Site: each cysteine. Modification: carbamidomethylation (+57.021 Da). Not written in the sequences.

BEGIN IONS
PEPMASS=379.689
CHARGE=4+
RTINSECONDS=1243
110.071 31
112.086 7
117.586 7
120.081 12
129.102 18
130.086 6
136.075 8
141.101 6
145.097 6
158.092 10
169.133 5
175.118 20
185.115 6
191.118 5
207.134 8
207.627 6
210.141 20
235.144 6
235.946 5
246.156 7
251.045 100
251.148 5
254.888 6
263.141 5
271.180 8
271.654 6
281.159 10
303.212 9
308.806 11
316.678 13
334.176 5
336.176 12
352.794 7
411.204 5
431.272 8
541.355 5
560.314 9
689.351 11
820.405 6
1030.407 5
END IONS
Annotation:
175.118  y1 +R
303.212  y2 +K
431.272  y3 +Q
560.314  y4 +E
689.351  y5 +E
158.092  y1-NH3
207.627  y3-NH3++
271.654  y4-H2O++
336.176  y5-H2O++
110.071  Imm-H
112.086  Imm-R-NH3
Assignment: MLLHNAM[Oxidation]EEQKR [50%]; or M[Oxidation]LLHNAMEEQKR [40%]
The site of the modification is ambiguous.
Protein: Uncharacterized protein (NITMOv2_4613, A0A0K2GJ68)
Location: 53-64
Measured neutral mass: 1514.727 Da

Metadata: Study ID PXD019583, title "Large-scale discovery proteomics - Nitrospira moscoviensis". The analysed material came from Nitrospira moscoviensis. Digestion: trypsin. The spectra were recorded on Q Exactive.